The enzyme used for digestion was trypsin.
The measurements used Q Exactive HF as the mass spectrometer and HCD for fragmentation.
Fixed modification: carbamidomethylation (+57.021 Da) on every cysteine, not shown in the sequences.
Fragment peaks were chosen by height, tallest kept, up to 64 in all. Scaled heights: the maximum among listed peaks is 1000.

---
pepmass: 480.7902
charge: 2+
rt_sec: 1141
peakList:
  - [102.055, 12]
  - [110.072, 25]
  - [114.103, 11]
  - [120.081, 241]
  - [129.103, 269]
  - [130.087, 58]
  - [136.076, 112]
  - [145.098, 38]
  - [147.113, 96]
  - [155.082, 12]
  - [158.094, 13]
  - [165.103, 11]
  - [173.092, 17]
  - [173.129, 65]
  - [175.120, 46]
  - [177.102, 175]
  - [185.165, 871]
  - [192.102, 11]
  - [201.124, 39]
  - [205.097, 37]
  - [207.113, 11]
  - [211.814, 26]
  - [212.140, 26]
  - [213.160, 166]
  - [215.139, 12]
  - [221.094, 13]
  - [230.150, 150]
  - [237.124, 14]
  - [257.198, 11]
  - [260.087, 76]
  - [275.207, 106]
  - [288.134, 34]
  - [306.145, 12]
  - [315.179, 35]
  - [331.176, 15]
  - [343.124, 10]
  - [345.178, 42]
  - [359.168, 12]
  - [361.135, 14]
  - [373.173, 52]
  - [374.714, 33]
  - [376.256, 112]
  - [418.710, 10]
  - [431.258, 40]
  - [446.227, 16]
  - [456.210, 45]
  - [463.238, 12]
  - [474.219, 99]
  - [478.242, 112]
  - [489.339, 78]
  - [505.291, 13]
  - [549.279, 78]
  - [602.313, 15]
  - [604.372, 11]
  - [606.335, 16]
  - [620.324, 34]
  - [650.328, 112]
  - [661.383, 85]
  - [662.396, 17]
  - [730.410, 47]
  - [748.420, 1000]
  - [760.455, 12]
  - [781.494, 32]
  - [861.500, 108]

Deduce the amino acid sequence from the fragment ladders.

Neutral mass 959.566 Da (precursor m/z 480.7902, 2+).

y ladder from the C-terminus, baseline water + proton = 19.018:
y1 147.113: +128.095 = K
y2 275.207: +128.094 = K
y3 376.256: +101.049 = T
y4 489.339: +113.083 = L/I
y5 604.372: +115.033 = D
y6 661.383: +57.011 = G
y7 748.420: +87.037 = S
y8 861.500: +113.080 = L/I
From the last y ion to the whole peptide (MH+): 99.07 = V

Calculated mass 959.565 Da; matched peptide VISGDITKK. The mass differences alone cannot distinguish L from I.

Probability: 99%
What each peak is: 748.420 [y7], 185.165 [a2], 129.103 [y1-H2O], 213.160 [b2], 230.150 [TK internal], 376.256 [y3], 861.500 [y8], 275.207 [y2], 147.113 [y1], 661.383 [y6], 489.339 [y4], 260.087 [SGD internal], 173.129 [IS-CO internal], 130.087 [y1-NH3], 373.173 [ISGD internal], 730.410 [y7-H2O], 431.258 [y8++], 201.124 [IS internal], 374.714 [y7++], 212.140 [TK-H2O internal], 215.139 [IT internal], 604.372 [y5], 257.198 [y2-H2O]